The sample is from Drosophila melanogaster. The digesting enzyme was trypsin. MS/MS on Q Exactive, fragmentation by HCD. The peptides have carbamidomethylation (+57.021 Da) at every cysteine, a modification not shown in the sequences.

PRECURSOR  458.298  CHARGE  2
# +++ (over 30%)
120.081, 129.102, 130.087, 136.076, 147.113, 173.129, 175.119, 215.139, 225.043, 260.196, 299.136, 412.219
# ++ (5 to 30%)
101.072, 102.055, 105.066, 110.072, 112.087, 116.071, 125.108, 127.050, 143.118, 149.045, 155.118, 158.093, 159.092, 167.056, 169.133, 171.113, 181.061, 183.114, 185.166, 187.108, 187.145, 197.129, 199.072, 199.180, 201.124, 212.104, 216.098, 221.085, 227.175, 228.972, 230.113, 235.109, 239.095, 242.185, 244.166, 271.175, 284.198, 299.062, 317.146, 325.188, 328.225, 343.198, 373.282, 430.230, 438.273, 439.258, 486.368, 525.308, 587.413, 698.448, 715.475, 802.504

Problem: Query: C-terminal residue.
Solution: Lysine, symbol K.

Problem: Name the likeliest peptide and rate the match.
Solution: LSQTLLLK - 99%

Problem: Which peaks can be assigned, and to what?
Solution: y1-H2O (129.102) | y1 (147.113) | a2 (173.129) | y1-NH3 (130.087) | y2 (260.196) | internal SQT-H2O (299.136) | b4-H2O (412.219) | y3 (373.282) | y7 (802.504) | b2 (201.124) | internal SQT (317.146) | y5 (587.413) | Q immonium (101.072) | internal TLL (328.225) | b5-H2O (525.308) | b4 (430.230) | b2-H2O (183.114) | internal QTL (343.198) | internal QTL-H2O (325.188) | y4 (486.368) | y6-NH3 (698.448) | y2-H2O (242.185) | y6 (715.475)

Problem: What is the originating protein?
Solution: Proliferating cell nuclear antigen 2 (PCNA2, Q9VIT0), residues 6 to 13.

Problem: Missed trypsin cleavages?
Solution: No site was missed.